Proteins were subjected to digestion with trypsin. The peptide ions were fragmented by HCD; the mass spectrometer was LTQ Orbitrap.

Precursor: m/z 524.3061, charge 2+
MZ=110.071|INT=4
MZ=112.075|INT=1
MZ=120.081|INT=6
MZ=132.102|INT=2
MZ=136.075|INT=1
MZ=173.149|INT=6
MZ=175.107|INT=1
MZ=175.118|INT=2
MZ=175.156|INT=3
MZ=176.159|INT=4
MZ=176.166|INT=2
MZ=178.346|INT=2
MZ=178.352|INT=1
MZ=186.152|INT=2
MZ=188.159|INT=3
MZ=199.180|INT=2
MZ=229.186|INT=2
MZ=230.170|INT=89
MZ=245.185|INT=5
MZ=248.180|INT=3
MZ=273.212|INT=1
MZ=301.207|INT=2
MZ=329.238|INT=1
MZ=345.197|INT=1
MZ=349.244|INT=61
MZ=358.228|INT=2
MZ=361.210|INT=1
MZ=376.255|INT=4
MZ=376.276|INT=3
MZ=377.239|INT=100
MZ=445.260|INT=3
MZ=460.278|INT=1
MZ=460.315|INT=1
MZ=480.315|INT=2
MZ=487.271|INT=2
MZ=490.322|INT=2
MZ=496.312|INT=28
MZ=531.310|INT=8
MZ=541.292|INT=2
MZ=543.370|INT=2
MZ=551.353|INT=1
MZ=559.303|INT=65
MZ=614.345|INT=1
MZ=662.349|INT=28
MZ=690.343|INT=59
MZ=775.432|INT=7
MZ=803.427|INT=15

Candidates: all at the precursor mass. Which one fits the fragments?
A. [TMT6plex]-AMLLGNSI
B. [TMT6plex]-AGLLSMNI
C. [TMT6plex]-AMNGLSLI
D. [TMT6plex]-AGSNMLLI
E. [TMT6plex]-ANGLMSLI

D, which is [TMT6plex]-AGSNMLLI.

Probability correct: 99%
Labelled peaks: y1 at 132.102; tag ion at 230.170; y2 at 245.185; a1 at 273.212; b1 at 301.207; b2 at 358.228; b3 at 445.260; a4 at 531.310; b4-H2O at 541.292; b4 at 559.303; a5 at 662.349; b5 at 690.343; a6 at 775.432; b6 at 803.427